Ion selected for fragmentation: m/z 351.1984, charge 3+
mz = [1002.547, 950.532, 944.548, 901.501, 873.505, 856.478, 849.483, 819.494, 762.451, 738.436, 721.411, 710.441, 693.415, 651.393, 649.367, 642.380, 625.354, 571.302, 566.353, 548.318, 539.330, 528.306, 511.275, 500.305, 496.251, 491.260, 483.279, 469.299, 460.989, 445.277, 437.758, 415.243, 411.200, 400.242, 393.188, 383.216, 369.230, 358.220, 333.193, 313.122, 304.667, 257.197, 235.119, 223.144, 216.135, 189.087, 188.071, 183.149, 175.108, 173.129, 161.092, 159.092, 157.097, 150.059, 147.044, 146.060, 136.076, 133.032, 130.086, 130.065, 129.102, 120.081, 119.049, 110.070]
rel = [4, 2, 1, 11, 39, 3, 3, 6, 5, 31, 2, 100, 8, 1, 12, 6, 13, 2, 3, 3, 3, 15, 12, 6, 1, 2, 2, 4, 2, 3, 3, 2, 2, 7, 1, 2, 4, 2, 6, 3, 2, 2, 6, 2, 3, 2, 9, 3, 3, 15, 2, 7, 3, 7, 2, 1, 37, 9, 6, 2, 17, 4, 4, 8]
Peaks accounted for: 159.092 -> immonium W | 175.108 -> a2 | 333.193 -> y2 | 415.243 -> b8-H2O^2 | 548.318 -> y4 | 649.367 -> y5 | 762.451 -> y6 | 849.483 -> y7 | 950.532 -> y8
Suggested sequence: TTSITSKKW (probable)
Mods: none | Formula: C47H78N12O15 | Theoretical neutral mass: 1050.5710 Da | Mass error: +2.3 ppm | Explained intensity: 9% | Cleavages seen: 6 of 8 | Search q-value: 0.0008 | Source protein: FYN-binding protein 1 (FYB1, O15117) | Protein positions: 714-722

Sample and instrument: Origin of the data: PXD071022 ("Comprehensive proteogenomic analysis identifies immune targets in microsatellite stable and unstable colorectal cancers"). Species sampled: Homo sapiens. Undigested sample; no protease applied. The spectra were recorded on Orbitrap Ascend.